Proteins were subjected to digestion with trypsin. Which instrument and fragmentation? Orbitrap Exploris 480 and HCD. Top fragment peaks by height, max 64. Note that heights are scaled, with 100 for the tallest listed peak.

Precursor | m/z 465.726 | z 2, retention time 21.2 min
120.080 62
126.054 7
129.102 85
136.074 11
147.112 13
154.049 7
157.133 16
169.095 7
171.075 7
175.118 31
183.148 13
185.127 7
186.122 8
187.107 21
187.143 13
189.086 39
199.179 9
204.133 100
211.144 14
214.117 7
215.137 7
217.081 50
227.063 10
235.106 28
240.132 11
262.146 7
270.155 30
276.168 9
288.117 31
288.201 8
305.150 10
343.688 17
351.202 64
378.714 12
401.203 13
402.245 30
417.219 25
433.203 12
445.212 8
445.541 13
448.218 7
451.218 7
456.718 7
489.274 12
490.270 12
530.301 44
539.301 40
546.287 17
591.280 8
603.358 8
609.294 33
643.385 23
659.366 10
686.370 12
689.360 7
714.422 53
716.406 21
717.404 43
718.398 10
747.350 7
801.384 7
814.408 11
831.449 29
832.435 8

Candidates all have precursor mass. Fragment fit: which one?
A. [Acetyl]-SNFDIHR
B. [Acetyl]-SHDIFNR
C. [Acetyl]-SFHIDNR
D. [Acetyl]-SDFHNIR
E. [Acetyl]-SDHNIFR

D, peptide [Acetyl]-SDFHNIR. Totals of matched b and y ions: 2 for A, 2 for B, 2 for C, 8 for D and 4 for E.

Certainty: 0.99
Annotation: 175.12 y1; 288.20 y2; 402.25 y3; 539.30 y4; 270.16 y4^2+; 686.37 y5; 343.69 y5^2+; 401.20 y6^2+; 227.06 b2-H2O; 217.08 a2; 456.72 prec-H2O^2+; 120.08 imm(F)